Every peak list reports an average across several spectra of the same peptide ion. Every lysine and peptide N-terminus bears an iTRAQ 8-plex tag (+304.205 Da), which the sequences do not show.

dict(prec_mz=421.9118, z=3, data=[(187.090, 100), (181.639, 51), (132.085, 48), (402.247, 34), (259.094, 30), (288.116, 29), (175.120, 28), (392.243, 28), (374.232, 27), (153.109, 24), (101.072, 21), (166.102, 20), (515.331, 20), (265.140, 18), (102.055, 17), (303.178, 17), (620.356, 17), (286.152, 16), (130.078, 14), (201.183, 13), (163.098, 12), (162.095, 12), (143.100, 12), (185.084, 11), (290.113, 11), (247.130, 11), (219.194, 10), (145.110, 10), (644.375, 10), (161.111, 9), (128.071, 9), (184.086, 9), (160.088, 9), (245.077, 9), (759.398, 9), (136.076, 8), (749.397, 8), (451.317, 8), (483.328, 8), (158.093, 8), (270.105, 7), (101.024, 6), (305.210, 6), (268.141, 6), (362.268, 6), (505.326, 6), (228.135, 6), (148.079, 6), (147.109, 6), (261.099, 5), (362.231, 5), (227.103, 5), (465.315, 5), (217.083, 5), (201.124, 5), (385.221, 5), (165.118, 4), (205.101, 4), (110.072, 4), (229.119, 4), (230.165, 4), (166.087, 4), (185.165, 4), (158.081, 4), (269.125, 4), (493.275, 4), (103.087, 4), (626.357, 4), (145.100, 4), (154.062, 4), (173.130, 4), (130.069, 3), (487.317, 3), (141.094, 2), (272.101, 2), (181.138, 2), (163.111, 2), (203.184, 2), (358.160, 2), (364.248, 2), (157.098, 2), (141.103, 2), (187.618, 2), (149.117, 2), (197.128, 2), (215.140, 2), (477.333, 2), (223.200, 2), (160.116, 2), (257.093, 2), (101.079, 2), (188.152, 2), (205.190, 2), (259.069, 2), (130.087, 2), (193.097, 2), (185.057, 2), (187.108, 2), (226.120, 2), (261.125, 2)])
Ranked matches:
1. SLDELVQR, firm
Chemical formula: C47[13C]7H94N15[15N]O18
Monoisotopic mass: 1262.7137 Da
Backbone bonds with an ion: 7 of 7
Protein: Erythronate-4-phosphate dehydrogenase (pdxB, P05459)
Protein positions: 160-167
Fragment ions: y(1) +R (175.120), y(2) +Q (303.178), y(3) +V (402.247), y(4) +L (515.331), y(5) +E (644.375), y(6) +D (759.398), b(1) +S (392.243), b(2) +L (505.326), b(3) +D (620.356), b(4) +E (749.397), y(1)-NH3 (158.093), y(2)-NH3 (286.152), y(3)-NH3 (385.221), y(5)-H2O (626.357), b(2)-H2O (487.317), a(1) (364.248), a(2) (477.333), int(LDE) (358.160), imm. Q (101.072), imm. E (102.055), whole tag (305.210)

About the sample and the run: The sample was obtained from Escherichia coli. How were the ions fragmented? By HCD.